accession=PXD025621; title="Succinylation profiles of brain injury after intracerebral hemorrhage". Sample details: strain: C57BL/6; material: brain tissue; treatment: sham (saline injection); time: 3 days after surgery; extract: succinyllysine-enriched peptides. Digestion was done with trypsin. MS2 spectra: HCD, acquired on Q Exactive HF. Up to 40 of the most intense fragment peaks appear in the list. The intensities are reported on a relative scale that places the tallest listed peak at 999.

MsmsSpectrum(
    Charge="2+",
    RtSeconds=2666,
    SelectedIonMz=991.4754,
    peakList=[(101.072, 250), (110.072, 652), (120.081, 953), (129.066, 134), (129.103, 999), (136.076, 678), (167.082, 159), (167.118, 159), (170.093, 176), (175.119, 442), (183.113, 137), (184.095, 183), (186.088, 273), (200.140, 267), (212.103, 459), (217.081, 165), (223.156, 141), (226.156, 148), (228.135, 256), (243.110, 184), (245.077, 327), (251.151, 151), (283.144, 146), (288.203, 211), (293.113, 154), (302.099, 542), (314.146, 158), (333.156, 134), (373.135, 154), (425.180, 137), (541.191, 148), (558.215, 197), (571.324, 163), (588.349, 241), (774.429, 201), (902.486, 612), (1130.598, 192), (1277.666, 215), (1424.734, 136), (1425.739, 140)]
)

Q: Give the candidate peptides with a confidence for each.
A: {"DEGANAFFK(+100.02)GAWSNVLR": "almost certain"}

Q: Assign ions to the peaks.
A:
175.119	y1
288.203	y2
588.349	y5
774.429	y6
902.486	y8
1130.598	y9
1277.666	y10
1424.734	y11
245.077	b2
302.099	b3
373.135	b4
558.215	b6
571.324	y5-NH3
541.191	b6-NH3
217.081	a2
101.072	GA-CO internal
129.066	GA internal
186.088	AN internal
243.110	GAN internal
314.146	GANA internal
333.156	NAF internal
120.081	imm. F
1425.739	y11+i

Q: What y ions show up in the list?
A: y1, y2, y5, y6, y8, y9, y10 and y11.

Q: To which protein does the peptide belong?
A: ADP/ATP translocase 1 (Slc25a4, P48962), residues 264 to 280.

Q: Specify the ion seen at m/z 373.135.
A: You are looking at b4 at m/z 373.135, which corresponds to the first 4 residues (DEGA), charge 1+.

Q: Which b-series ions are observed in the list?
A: b2, b3, b4 and b6.